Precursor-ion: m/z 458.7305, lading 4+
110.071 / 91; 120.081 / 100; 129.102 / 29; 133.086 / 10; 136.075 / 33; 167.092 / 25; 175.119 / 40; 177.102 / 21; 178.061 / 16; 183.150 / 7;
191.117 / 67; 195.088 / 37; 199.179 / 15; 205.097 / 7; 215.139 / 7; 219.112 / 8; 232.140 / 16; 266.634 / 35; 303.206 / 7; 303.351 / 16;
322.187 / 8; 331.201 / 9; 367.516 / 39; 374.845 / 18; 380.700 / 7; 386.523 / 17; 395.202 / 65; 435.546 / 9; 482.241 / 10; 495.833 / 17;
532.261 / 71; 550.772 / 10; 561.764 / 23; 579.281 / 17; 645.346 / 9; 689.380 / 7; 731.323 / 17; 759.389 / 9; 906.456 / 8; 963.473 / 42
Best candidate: NGATIAFGHGFNIHYGR [almost certain, 99%]
Modified residues: none; Molecular formula: C83H118N26O22; Precursor mass error: +0.8 ppm; Bonds covered: 11 of 16; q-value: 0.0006; Neutral mass: 1830.893 Da; Residues whose order the peaks leave open: N1-A6
Peak assignments: 110.071 = immonium H; 120.081 = immonium F; 136.075 = immonium Y; 167.092 = internal-GH-CO; 175.119 = y1; 177.102 = internal-FG-CO; 191.117 = internal-AF-CO; 195.088 = internal-GH; 205.097 = internal-FG; 215.139 = internal-TI; 219.112 = internal-AF; 232.140 = y2; 266.634 = y4²⁺; 367.516 = y9³⁺; 386.523 = y10³⁺; 395.202 = y3; 435.546 = y11³⁺; 482.241 = y8²⁺; 532.261 = y4; 550.772 = y9²⁺; 579.281 = y10²⁺; 645.346 = y5; 759.389 = y6; 906.456 = y7; 963.473 = y8

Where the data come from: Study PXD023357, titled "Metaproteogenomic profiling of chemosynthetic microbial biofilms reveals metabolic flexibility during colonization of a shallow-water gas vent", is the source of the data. Experimental condition: organism: microbial mat metagenome (Epsilon- and Gammaproteobacteria); material: filamentous microbial biofilm; setting: shallow-water marine gas vent, about 3 m depth; extract: total protein, Laemmli buffer and urea, in-gel trypsin digest; method: label-free nanoLC-MS/MS, C18, Q Exactive HF, data-dependent acquisition. Protease used: trypsin.